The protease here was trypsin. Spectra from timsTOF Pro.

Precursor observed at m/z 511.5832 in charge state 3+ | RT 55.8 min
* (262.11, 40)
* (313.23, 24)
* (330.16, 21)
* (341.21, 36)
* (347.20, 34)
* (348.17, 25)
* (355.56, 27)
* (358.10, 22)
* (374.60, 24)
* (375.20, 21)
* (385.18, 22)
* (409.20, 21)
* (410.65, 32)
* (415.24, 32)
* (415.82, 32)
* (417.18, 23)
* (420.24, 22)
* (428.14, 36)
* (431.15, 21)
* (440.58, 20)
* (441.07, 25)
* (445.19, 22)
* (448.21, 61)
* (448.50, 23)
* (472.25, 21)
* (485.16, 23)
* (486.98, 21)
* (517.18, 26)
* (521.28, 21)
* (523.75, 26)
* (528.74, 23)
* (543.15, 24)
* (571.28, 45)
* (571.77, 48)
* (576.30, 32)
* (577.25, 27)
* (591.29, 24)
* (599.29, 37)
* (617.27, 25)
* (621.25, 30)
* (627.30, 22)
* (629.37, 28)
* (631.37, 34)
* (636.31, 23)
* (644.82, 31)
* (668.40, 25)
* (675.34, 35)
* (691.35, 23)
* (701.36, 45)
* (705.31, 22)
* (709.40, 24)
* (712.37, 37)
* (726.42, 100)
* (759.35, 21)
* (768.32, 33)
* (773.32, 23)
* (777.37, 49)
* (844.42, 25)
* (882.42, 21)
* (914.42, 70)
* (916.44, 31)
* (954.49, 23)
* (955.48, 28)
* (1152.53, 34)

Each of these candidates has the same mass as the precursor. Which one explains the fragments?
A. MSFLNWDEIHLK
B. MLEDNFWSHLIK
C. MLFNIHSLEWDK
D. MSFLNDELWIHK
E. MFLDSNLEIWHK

(C)
Compare the matched b and y ions: 1 for A, 2 for B, 8 for C, 1 for D and 3 for E.

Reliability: 99%
Annotated peaks:
internal-SLE 330.16
internal-LFN 375.20
internal-EWD 431.15
y3 448.21
y9++ 571.28
y9++ isotope 571.77
y4 577.25
b10-H2O++ 627.30
b10++ 636.31
y10++ 644.82
y11++ 701.36
y6-H2O 759.35
y6 777.37
y7 914.42